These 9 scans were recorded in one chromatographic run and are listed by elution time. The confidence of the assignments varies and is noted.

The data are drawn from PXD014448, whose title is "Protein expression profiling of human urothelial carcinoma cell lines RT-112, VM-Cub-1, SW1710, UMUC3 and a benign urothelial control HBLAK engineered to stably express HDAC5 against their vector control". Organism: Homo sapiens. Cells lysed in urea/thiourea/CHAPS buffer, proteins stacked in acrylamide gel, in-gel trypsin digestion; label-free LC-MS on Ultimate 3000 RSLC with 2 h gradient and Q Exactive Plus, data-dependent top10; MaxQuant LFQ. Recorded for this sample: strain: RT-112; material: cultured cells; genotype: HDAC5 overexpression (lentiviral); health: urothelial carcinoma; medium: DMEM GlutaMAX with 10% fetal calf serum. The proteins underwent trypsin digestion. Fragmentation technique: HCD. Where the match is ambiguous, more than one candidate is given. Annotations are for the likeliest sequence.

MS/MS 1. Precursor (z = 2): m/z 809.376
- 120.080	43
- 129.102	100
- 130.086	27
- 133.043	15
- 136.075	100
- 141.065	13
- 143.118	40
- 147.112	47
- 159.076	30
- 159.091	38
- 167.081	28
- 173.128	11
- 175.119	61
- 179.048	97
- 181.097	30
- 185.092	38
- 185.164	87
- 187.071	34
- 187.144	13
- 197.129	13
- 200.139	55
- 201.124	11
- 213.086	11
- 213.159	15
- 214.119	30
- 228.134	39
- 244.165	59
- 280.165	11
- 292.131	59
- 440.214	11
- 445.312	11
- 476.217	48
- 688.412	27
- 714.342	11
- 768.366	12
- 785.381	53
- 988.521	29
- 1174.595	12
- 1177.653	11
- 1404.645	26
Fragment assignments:
* 179.048 = y1
* 292.131 = y2
* 200.139 = a2
* 785.381 = b8
* 476.217 = y4
* 228.134 = b2
* 133.043 = immonium C(cam)
* 440.214 = b4-H2O
* 714.342 = b7
Candidate peptides:
* (+57.02)-AVTEGAQAVEEPSIC(+57.02) (30%)

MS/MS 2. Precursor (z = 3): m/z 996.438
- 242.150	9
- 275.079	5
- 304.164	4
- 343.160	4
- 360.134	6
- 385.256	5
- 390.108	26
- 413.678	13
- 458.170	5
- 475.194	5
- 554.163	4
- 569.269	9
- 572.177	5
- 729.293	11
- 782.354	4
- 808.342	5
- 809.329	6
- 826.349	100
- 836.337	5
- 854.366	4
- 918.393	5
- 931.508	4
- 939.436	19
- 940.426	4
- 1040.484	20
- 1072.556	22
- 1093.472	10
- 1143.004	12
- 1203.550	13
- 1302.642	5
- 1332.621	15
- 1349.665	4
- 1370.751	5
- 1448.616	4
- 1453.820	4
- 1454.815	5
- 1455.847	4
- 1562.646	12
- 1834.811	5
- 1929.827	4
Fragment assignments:
* 826.349 = y7
* 390.108 = C(+57.02)ND internal
* 1040.484 = y9
* 939.436 = y8
* 413.678 = y7++
* 1203.550 = y10
* 1562.646 = y13
* 1143.004 = y20++
* 729.293 = y6
* 1093.472 = y19++
* 569.269 = y5
* 360.134 = b3
* 809.329 = y7-NH3
* 808.342 = y7-H2O
* 1834.811 = y16
* 572.177 = b5-NH3
* 275.079 = C(+57.02)N internal
* 1929.827 = b17-NH3
* 343.160 = NDI internal
* 304.164 = VFG internal
Candidate peptides:
* AQC(+57.02)NDIVFGFGSKDDEYTLPC(+57.02)SSGYR as its M+1 isotope (85%)
Modifications: carbamidomethylation on C3 and carbamidomethylation on C21
Monoisotopic mass: 2985.2909 Da
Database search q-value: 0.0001
Protein's organism: Homo sapiens

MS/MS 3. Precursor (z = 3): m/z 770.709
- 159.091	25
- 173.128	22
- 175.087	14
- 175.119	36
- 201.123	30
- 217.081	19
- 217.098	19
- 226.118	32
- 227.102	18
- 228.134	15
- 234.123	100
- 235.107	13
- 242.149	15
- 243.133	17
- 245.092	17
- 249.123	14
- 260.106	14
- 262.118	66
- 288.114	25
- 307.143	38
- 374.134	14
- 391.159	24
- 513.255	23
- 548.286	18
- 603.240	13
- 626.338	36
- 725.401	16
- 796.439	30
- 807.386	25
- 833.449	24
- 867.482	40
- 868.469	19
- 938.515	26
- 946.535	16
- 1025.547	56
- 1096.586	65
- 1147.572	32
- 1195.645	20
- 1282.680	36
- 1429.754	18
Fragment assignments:
* 307.143 = y2
* 201.123 = b2
* 807.386 = y7
* 173.128 = a2
* 548.286 = y5
Candidate peptides:
* ISANIDTPEGGFDAIMQAAVC(+57.02)K as its M+2 isotope (60%)

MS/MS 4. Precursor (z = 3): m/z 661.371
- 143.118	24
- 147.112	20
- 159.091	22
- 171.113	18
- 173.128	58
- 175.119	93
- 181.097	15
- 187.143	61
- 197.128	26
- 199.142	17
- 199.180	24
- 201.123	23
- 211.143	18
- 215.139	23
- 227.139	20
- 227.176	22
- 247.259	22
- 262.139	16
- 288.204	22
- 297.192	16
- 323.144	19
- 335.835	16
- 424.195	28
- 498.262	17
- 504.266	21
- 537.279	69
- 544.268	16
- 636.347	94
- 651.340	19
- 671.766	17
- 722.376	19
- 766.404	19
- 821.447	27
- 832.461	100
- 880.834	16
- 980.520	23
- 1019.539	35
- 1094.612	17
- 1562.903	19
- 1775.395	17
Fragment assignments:
* 832.461 = b7-H2O
* 636.347 = b5
* 537.279 = b4
* 187.143 = TL-CO internal
* 173.128 = TV-CO internal
* 1019.539 = y9
* 424.195 = b3
* 821.447 = y7
* 197.128 = TL-H2O internal
* 143.118 = VA-CO internal
* 201.123 = TV internal
* 215.139 = TL internal
* 504.266 = y4
* 147.112 = y1
* 323.144 = b2
* 722.376 = y6
* 651.340 = y5
* 211.143 = LP internal
* 171.113 = VA internal
* 262.139 = y2
Candidate peptides:
* (+57.02)-HQTLVLTLPTVAFLEDK (70%)
* H(+57.02)QTLVLTLPTVAFLEDK (5%)
Localization is not certain.

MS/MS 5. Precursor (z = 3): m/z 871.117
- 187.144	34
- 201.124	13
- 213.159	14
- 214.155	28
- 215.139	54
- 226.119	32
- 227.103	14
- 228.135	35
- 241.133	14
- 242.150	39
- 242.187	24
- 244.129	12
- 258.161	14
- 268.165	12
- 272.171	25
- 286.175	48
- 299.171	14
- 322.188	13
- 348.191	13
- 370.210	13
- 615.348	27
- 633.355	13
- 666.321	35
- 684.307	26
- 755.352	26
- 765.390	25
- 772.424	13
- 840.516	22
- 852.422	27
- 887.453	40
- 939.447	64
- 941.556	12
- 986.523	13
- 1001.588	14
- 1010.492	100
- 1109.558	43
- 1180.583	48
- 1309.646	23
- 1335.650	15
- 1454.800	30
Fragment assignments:
* 1010.492 = y9
* 939.447 = y8
* 215.139 = b2
* 286.175 = b3
* 1109.558 = y10
* 242.150 = AVA internal
* 666.321 = y5
* 187.144 = a2
* 226.119 = y3++
* 615.348 = b6-H2O
* 852.422 = y7
* 684.307 = PQSGWQ internal
* 765.390 = y6
* 299.171 = QAV internal
* 370.210 = QAVA internal
* 322.188 = y2
* 348.191 = ALY internal
* 633.355 = b6
* 268.165 = b3-H2O
Candidate peptides:
* TLALYALPQSGWQAVASSVNTEFR as its M+2 isotope (85%)
* TLALYALPQSGWQ(+0.98)AVASSVNTEFR as its M+1 isotope (10%)
The extra dalton could be deamidation or an isotope peak.
Modifications: none
Monoisotopic mass: 2608.3286 Da
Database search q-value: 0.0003
Protein's organism: Homo sapiens

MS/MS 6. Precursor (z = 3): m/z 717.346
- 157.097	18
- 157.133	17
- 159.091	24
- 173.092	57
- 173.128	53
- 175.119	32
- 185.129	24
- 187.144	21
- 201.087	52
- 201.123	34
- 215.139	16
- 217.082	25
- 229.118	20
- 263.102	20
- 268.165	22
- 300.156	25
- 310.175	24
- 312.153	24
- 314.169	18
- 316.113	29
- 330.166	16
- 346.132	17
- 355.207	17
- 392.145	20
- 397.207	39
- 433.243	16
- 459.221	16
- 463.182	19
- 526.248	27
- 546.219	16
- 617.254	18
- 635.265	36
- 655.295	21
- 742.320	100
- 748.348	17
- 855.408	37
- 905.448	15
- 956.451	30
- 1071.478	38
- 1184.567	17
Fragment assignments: nothing assigned
Candidate peptides: no confident match

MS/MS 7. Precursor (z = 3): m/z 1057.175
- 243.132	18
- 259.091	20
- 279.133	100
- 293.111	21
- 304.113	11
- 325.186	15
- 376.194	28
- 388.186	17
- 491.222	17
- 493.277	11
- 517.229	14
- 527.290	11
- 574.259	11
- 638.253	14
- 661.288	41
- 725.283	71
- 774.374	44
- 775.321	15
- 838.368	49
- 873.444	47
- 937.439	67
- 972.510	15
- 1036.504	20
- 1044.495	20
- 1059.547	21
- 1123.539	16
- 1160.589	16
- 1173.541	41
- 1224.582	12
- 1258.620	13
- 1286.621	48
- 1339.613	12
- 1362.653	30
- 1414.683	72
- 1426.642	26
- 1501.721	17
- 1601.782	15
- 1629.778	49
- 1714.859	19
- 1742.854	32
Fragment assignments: nothing assigned
Candidate peptides: none found

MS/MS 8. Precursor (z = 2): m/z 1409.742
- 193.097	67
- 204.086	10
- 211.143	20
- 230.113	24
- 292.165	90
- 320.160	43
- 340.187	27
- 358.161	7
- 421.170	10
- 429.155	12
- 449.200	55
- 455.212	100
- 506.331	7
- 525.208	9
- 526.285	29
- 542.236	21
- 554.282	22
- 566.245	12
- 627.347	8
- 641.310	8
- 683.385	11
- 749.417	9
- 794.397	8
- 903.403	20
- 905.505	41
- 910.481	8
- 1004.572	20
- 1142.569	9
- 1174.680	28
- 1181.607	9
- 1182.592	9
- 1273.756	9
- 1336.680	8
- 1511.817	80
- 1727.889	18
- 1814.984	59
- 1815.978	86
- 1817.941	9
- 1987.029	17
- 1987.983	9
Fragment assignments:
* 1511.817 = y15
* 1727.889 = y17
* 683.385 = y7
* 421.170 = b3
Candidate peptides:
* YEQLLALC(+57.02)VTDPETGLAFLPLSGGPR as its M+1 isotope (55%)

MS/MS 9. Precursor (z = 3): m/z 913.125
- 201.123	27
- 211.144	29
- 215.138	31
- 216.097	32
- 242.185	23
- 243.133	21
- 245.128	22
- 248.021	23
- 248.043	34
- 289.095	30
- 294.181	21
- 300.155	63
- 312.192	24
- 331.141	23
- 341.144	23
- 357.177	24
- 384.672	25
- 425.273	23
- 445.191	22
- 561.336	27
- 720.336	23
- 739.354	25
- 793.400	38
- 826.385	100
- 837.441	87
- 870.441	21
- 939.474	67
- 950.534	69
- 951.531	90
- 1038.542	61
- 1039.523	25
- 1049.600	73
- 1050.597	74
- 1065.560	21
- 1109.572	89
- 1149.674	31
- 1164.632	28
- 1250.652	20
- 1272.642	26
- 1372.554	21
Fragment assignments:
* 826.385 = y6
* 1109.572 = y9
* 939.474 = y7
* 1038.542 = y8
* 216.097 = b2
* 1272.642 = y10
* 739.354 = y5
* 357.177 = LEN internal
* 720.336 = b6
* 1065.560 = y17++
Candidate peptides:
* SQNYNIFQLENLYAVISQC(+57.02)IYR as its M+1 isotope (85%)
Modifications: carbamidomethylation on C19
Monoisotopic mass: 2735.3377 Da
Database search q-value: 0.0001
Protein's organism: Homo sapiens